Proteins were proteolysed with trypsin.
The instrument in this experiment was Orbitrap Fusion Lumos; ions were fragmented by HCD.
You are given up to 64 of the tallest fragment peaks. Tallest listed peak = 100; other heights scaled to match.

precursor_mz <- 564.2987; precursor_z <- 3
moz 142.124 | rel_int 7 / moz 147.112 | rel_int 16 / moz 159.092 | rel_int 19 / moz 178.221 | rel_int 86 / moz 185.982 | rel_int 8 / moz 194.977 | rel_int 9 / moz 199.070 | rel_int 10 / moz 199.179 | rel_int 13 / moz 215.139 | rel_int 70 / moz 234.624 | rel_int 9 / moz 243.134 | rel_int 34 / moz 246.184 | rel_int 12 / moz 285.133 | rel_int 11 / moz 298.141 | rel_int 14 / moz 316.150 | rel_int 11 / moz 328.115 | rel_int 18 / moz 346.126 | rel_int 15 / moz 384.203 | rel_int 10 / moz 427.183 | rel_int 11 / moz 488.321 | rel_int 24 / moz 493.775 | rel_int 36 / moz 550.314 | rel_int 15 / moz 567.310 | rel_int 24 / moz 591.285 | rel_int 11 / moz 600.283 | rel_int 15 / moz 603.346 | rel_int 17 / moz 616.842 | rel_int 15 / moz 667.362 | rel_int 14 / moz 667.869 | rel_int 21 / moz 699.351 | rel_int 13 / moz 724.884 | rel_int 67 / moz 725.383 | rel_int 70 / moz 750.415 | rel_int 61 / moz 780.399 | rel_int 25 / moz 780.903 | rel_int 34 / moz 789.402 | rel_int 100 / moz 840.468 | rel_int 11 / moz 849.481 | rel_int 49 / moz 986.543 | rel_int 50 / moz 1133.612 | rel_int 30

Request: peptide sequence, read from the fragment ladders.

The neutral mass calculated from the precursor m/z 564.2987 and charge 3+ is 1689.874 Da.

The y ladder begins at 19.018 (water plus a proton) and is read from the C-terminus:
y1 147.112: +128.094 = K
y2 246.184: +99.072 = V
y 488.321: +242.137 = maybe E + L/I, or K + N; order not shown
y 603.346: +115.025 = D
y 750.415: +147.069 = F
y 849.481: +99.066 = V
y 986.543: +137.062 = H
y 1133.612: +147.069 = F
End of the y ladder to MH+: 557.27 = an unresolved gap

Partial sequence: [557.27]FHVFD[242.137]VK.

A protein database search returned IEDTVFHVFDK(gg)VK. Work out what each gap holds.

Gap 557.27 -> IEDTV (557.270)
Gap 242.137 -> K(gg) (242.138)
Peptide mass: 1689.873 Da (calculated).

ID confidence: 90%
Also possible: IEDTVFHVFDKVK(gg) 5%
Labelled peaks (first sequence): y1 at 147.112, a2 at 215.139, b2 at 243.134, y2 at 246.184, internal FH at 285.133, internal DTV-H2O at 298.141, internal DTV at 316.150, internal EDT-H2O at 328.115, internal EDT at 346.126, internal VFH at 384.203, y3 at 488.321, y7++ at 493.775, y8++ at 567.310, y4 at 603.346, y9++ at 616.842, y10++ at 667.362, y10++ isotope at 667.869, y11++ at 724.884, y11++ isotope at 725.383, y5 at 750.415, y12-H2O++ at 780.399, y12-H2O++ isotope at 780.903, y12++ at 789.402, y6 at 849.481, y7 at 986.543, y8 at 1133.612